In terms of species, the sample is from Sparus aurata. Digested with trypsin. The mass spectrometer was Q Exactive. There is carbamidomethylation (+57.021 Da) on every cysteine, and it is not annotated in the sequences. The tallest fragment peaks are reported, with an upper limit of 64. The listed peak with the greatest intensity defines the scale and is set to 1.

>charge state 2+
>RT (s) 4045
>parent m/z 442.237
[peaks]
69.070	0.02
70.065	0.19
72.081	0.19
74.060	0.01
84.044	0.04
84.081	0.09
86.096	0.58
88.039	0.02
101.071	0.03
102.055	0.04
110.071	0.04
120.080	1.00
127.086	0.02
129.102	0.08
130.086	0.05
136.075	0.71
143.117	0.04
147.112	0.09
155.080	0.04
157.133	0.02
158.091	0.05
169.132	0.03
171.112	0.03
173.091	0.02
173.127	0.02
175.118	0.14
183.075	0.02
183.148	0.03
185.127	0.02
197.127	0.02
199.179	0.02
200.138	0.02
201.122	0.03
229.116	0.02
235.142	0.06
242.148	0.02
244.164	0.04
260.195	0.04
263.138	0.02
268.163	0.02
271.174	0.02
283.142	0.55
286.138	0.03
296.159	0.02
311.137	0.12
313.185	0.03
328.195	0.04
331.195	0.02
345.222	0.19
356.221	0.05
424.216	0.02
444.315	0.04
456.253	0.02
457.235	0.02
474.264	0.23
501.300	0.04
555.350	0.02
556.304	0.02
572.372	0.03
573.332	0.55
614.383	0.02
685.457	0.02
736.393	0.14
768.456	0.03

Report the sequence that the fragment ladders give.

With a charge of 2+, the precursor at m/z 442.237 amounts to 882.459 Da as a neutral molecule.

y series, read from the C-terminus, starting from water plus a proton (19.018):
y1 175.118: +156.100 = R
y3 345.222: +170.104 = tentatively A + V, or G + L/I, order unknown
y4 474.264: +129.042 = E
y5 573.332: +99.068 = V
y6 736.393: +163.061 = Y
Last y -> MH+ (whole peptide): 147.07 = F

Reading, N- to C-terminus: FYVE[170.104 Da]R (unresolved stretches are given as masses).

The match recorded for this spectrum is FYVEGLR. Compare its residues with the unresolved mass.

GL accounts for the 170.104 gap (calc. 170.106).
Total: 882.460 Da calculated, 882.459 Da from the precursor.

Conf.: very strong
Fragment assignments: 175.118 y1, 345.222 y3, 474.264 y4, 573.332 y5, 736.393 y6, 311.137 b2, 158.091 y1-NH3, 271.174 y2-NH3, 328.195 y3-NH3, 456.253 y4-H2O, 457.235 y4-NH3, 556.304 y5-NH3, 283.142 a2, 143.117 int(GL-CO), 171.112 int(GL), 201.122 int(VE-CO), 229.116 int(VE), 235.142 int(YV-CO), 263.138 int(YV), 286.138 int(VEG), 72.081 imm V, 84.044 imm E-H2O, 86.096 imm L/I, 102.055 imm E, 120.080 imm F, 136.075 imm Y